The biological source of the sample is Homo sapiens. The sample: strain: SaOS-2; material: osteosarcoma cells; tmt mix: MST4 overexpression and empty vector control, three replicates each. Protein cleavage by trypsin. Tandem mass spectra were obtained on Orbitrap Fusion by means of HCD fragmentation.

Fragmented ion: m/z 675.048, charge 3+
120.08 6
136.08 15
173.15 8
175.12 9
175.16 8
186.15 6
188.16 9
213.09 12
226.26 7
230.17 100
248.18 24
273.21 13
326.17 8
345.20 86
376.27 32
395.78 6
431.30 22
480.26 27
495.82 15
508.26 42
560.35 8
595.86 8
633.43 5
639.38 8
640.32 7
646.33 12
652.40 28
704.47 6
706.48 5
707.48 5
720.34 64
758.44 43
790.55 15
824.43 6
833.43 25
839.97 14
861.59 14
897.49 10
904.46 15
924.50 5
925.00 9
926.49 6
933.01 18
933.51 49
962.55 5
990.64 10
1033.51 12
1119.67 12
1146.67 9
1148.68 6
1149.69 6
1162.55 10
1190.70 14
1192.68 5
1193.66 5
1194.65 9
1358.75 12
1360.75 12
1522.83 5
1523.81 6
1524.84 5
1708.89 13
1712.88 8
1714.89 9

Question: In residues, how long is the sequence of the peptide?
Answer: Residues: 12.

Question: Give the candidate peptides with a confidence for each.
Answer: [TMT6plex]-DYPDLAEEAGK[TMT6plex]K[TMT6plex]
Certainty: 99%
Could also be: none in contention

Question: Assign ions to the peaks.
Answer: 136.08: immonium Y | 213.09: internal-PD | 230.17: intact tag | 326.17: internal-PDL | 345.20: b(1) | 376.27: y(1) | 395.78: y(3)++ | 431.30: y(4)++ | 480.26: a(2) | 495.82: y(5)++ | 508.26: b(2) | 595.86: y(7)++ | 652.40: y(8)++ | 720.34: b(4) | 758.44: y(10)++ | 790.55: y(3) | 824.43: b(11)++ | 833.43: b(5) | 839.97: y(11)++ | 861.59: y(4) | 904.46: b(6) | 990.64: y(5) | 1119.67: y(6) | 1162.55: b(8) | 1190.70: y(7)